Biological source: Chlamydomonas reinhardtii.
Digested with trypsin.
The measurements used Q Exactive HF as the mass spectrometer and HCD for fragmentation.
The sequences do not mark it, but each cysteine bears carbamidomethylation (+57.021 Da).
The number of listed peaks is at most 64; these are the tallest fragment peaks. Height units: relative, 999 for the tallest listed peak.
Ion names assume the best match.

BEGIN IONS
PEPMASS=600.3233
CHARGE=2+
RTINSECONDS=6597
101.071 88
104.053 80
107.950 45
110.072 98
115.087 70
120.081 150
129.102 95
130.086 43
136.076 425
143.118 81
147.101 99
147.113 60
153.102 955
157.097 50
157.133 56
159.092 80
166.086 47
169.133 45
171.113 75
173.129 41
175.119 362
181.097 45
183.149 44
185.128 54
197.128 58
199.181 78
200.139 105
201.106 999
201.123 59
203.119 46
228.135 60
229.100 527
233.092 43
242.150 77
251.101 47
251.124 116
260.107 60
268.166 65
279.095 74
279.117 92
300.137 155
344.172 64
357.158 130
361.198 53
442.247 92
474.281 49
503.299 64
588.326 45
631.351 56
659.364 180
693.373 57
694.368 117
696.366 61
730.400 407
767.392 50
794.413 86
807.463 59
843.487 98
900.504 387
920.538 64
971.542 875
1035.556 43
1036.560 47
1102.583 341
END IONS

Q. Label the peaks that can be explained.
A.
a2: 201.106
y9: 971.542
b2: 229.100
y6: 730.400
y8: 900.504
y1: 175.119
y10: 1102.583
y5: 659.364
b3: 300.137
b4: 357.158
int(NL-CO): 200.139
y7: 843.487
y8-NH3++: 442.247
int(GL-CO): 143.118
immonium W: 159.092
immonium M: 104.053
int(AGL): 242.150
int(GL): 171.113
y2-NH3: 344.172
int(NL): 228.135
int(MAG): 260.107
int(LA-CO): 157.133
int(LA): 185.128
y2: 361.198
y3: 474.281
y4: 588.326

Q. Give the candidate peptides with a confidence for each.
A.
1. PMAGLAANLWR | 99%

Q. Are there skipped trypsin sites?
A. No missed cleavages.

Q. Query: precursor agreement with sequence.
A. Calculated m/z 600.3213 implies an error of +3.3 ppm.

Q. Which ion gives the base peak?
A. At m/z 201.106: a2, corresponding to the first 2 residues (PM), charge 1+, minus CO.

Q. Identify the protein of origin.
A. Cilia- and flagella-associated protein 65 (CFAP65, A8JFU2), residues 409 to 419 (other genes whose proteins hold it: 1).